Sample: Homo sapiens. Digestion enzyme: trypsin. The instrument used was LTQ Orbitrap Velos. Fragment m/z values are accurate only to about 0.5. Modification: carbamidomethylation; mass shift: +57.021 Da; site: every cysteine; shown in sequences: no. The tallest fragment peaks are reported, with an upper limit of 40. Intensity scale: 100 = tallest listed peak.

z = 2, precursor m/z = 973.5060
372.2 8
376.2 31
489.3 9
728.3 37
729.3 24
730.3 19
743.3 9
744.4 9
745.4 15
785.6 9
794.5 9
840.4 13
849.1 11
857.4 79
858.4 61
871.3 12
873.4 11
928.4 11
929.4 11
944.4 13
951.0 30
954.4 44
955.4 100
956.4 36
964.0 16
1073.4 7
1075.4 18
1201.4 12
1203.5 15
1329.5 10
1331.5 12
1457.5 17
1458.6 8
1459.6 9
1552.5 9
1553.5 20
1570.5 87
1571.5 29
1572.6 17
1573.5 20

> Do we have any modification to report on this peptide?
Reportable modification: yes; a SILAC label on K16.

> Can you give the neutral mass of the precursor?
1944.997 Da, i.e. (m/z − 1.00728) × 2.

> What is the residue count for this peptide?
Peptide length = 16 residues.

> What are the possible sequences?
VMQQQQQTTQQQLPQK(+4)
Est. probability: 99%
Could also be: nothing close

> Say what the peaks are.
376.2 y3
489.3 y4
728.3 y6-NH3
743.3 b6
745.4 y6
794.5 y13²⁺
871.3 b7
873.4 y7
944.4 a8
954.4 b8-H2O
1073.4 b9
1075.4 y9
1201.4 b10
1203.5 y10
1329.5 b11
1331.5 y11
1457.5 b12
1458.6 b12 isotope
1459.6 y12
1552.5 b13-H2O
1553.5 b13-NH3
1570.5 b13
1571.5 b13 isotope

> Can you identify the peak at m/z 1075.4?
m/z 1075.4, ion y9, the last 9 residues (TTQQQLPQK), charge 1+.

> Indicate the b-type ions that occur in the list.
b6, b7, b9, b10, b11, b12 and b13.

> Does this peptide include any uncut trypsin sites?
None were missed.